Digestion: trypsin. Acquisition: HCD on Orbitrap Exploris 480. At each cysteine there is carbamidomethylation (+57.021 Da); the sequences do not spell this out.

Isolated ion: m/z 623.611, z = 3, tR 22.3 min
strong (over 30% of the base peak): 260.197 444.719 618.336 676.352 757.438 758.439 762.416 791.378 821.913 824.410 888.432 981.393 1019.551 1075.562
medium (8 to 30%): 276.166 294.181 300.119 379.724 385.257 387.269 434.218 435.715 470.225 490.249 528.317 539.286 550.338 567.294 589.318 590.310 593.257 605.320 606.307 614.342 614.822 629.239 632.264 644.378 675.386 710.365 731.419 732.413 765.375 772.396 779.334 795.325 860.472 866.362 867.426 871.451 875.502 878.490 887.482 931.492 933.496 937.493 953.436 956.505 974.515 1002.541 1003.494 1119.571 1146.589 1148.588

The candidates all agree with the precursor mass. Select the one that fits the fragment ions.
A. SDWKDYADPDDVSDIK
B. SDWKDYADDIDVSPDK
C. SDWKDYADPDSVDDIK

SDWKDYADPDSVDDIK, listed as C. Matched b and y ions by option: 9 for A, 6 for B and 11 for C.

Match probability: 99%
Fragment ions: {"y2+": 260.197, "int(PDS)": 300.119, "y8-H2O++": 435.715, "y8++": 444.719, "y4+": 490.249, "y5+": 589.318, "int(PDSVDD)": 629.239, "b5+": 632.264, "y6+": 676.352, "y7+": 791.378, "b6+": 795.325, "b7+": 866.362, "y8+": 888.432, "b8+": 981.393}